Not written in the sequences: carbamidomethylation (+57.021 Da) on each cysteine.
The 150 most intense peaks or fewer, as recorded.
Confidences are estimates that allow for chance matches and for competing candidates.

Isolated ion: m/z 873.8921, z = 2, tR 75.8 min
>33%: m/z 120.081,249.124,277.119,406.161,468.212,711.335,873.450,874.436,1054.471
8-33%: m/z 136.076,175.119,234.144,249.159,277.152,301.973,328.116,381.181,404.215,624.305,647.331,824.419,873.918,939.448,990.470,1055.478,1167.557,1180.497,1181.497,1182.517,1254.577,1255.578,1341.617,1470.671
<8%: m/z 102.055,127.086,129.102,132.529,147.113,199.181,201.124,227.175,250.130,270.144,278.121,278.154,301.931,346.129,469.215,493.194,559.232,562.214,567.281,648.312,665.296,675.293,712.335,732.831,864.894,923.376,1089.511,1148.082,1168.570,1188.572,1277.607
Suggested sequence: FEESSIDDLSGVSM(+15.99)SK, firm
Formula: C72H115N17O31S
Monoisotopic mass: 1745.7666 Da
Precursor mass error: +1.8 ppm
Bond coverage: 14 of 15
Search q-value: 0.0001
Measured neutral mass: 1745.770 Da
Fragment annotation:
147.113 → y1
234.144 → y2
381.181 → y3
468.212 → y4
567.281 → y5
624.305 → y6
711.335 → y7
824.419 → y8
939.448 → y9
1054.471 → y10
1167.557 → y11
1254.577 → y12
1341.617 → y13
1470.671 → y14
277.119 → b2
406.161 → b3
493.194 → b4
1180.497 → b11
129.102 → y1-H2O
404.215 → y4-CH4SO
990.470 → y10-CH4SO
562.214 → b5-H2O
675.293 → b6-H2O
249.124 → a2
864.894 → precursor-H2O++
201.124 → internal SI
102.055 → immonium E
120.081 → immonium F
250.130 → a2 M+1
278.121 → b2 M+1
469.215 → y4 M+1
712.335 → y7 M+1
1055.478 → y10 M+1
1168.570 → y11 M+1
1181.497 → b11 M+1
1255.578 → y12 M+1

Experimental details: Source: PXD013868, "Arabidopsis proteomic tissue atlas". Sample source (organism): Arabidopsis thaliana. Sample conditions: strain: Columbia-0; genotype: wild type. Digestion was done with trypsin. The instrument was Q Exactive HF, and the fragmentation method was HCD.